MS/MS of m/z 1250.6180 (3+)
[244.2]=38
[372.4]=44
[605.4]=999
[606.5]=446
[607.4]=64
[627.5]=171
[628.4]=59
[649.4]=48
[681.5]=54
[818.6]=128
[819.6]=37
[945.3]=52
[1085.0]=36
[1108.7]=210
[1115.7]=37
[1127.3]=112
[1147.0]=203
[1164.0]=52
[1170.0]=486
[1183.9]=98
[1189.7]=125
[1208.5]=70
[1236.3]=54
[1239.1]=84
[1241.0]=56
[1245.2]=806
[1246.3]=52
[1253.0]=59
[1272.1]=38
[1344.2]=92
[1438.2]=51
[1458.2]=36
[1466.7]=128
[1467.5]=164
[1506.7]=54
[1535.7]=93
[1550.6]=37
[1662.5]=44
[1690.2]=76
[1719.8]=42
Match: SPQNSHSHSTPSSSVRPN(+0.98)SPSPTALAFGDHPIVQPK 80%; or none of these 20%
Precursor neutral mass: 3748.832 Da
Labelled peaks: 244.2 is y2, 372.4 is y3, 681.5 is y6, 818.6 is y7, 819.6 is y7 isotope, 1108.7 is y32 3+, 1115.7 is y21 2+, 1127.3 is b33 3+, 1147.0 is y33 3+, 1170.0 is b34 3+, 1189.7 is y34 3+, 1344.2 is y26 2+, 1438.2 is y28 2+, 1466.7 is b29 2+, 1506.7 is y29 2+, 1535.7 is b30 2+, 1550.6 is y30 2+, 1662.5 is y32 2+, 1690.2 is b33 2+, 1719.8 is y33 2+

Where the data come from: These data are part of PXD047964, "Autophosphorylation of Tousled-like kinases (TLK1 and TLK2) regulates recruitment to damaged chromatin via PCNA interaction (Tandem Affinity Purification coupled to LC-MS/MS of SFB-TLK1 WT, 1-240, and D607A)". Biological source: Homo sapiens. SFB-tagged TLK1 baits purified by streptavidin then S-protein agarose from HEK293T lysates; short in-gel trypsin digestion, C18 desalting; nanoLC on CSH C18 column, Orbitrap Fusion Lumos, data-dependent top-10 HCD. The sample: strain: HEK293T; material: cells; treatment: tandem affinity purification with SFB-TLK1 bait; extract: streptavidin and S-protein affinity purified complexes. Digestion of the proteins employed trypsin. What were the spectra measured on? Orbitrap Fusion Lumos. The fragment scans are low resolution (about ±0.5 m/z).